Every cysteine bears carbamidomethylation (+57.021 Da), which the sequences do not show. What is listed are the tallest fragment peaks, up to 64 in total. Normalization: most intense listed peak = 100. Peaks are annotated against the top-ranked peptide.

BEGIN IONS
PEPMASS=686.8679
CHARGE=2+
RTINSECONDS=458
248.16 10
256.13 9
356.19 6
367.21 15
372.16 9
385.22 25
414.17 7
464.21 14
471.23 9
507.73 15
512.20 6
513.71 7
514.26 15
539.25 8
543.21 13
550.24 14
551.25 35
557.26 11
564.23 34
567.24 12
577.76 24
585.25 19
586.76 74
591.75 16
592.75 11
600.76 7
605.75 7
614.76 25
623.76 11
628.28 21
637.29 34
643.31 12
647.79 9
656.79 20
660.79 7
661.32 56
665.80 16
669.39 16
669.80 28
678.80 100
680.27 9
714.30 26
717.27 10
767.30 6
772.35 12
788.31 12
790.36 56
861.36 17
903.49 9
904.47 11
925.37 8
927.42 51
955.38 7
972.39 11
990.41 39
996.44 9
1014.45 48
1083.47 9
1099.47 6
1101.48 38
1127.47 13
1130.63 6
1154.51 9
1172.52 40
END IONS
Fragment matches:
| m/z | ion |
|---|---|
| 904.47 | y8 |
| 1130.63 | y10 +LI |
| 356.19 | b3 +NQL |
Top hit: NQLIVESAENKK 90%
Modified residues: none; Formula: C58H101N17O21; Theoretical neutral mass: 1371.7358 Da; Precursor mass error: -10.6 ppm; Intensity explained: 2%; Bond coverage: 3 of 11

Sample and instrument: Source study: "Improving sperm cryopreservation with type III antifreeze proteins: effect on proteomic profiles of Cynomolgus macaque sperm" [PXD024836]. Protein digestion was performed with trypsin. MS/MS acquired on timsTOF Pro.